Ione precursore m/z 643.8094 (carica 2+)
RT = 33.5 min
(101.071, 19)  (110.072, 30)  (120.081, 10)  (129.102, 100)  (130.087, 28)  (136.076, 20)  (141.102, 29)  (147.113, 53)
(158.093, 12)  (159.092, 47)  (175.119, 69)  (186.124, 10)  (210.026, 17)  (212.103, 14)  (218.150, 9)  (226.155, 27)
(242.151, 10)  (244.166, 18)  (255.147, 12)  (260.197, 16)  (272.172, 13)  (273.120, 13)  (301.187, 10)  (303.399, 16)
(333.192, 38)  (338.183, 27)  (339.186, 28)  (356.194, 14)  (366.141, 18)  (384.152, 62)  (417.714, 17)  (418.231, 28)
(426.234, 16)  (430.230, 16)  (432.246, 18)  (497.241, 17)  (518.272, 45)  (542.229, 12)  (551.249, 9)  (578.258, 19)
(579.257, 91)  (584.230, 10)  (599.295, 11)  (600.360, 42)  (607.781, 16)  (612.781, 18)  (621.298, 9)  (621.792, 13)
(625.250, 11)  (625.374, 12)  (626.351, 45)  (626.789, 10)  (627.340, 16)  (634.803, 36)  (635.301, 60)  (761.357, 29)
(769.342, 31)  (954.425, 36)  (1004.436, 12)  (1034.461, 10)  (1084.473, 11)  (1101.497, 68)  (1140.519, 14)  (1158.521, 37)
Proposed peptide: K(cam)PNEGADGQWK
Chance of being right: 0.45
Runners-up: (cam)-KPNEGADGQWK, probability 0.30
Positional isomers that this scan does not fully resolve.
Measured neutral mass: 1285.604 Da
Fragment ions under the best match:
(101.071, 19)(imm(Q))  (110.072, 30)(unknown)  (120.081, 10)(unknown)  (129.102, 100)(y1-H2O)  (130.087, 28)(y1-NH3)  (136.076, 20)(unknown)  (141.102, 29)(unknown)  (147.113, 53)(y1)
(158.093, 12)(unknown)  (159.092, 47)(imm(W))  (175.119, 69)(unknown)  (186.124, 10)(unknown)  (210.026, 17)(unknown)  (212.103, 14)(unknown)  (218.150, 9)(unknown)  (226.155, 27)(unknown)
(242.151, 10)(unknown)  (244.166, 18)(unknown)  (255.147, 12)(unknown)  (260.197, 16)(unknown)  (272.172, 13)(unknown)  (273.120, 13)(unknown)  (301.187, 10)(unknown)  (303.399, 16)(unknown)
(333.192, 38)(y2)  (338.183, 27)(unknown)  (339.186, 28)(unknown)  (356.194, 14)(unknown)  (366.141, 18)(unknown)  (384.152, 62)(unknown)  (417.714, 17)(unknown)  (418.231, 28)(unknown)
(426.234, 16)(unknown)  (430.230, 16)(unknown)  (432.246, 18)(unknown)  (497.241, 17)(unknown)  (518.272, 45)(y4)  (542.229, 12)(unknown)  (551.249, 9)(y10++)  (578.258, 19)(unknown)
(579.257, 91)(unknown)  (584.230, 10)(int PNEGAD)  (599.295, 11)(unknown)  (600.360, 42)(unknown)  (607.781, 16)(unknown)  (612.781, 18)(unknown)  (621.298, 9)(unknown)  (621.792, 13)(unknown)
(625.250, 11)(unknown)  (625.374, 12)(unknown)  (626.351, 45)(unknown)  (626.789, 10)(unknown)  (627.340, 16)(unknown)  (634.803, 36)(prec-H2O++)  (635.301, 60)(prec-NH3++)  (761.357, 29)(y7)
(769.342, 31)(b7)  (954.425, 36)(b9)  (1004.436, 12)(y9)  (1034.461, 10)(unknown)  (1084.473, 11)(y10-NH3)  (1101.497, 68)(y10)  (1140.519, 14)(b10)  (1158.521, 37)(unknown)

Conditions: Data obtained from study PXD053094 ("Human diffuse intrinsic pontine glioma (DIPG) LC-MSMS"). The sample was sourced from Homo sapiens. The sample: material: anti-Flag immunoprecipitate from whole-cell lysate; extract: Flag affinity pull-down, SDS-PAGE gel bands. Protease used: trypsin. Fragment spectra were generated by HCD and measured on Q Exactive HF.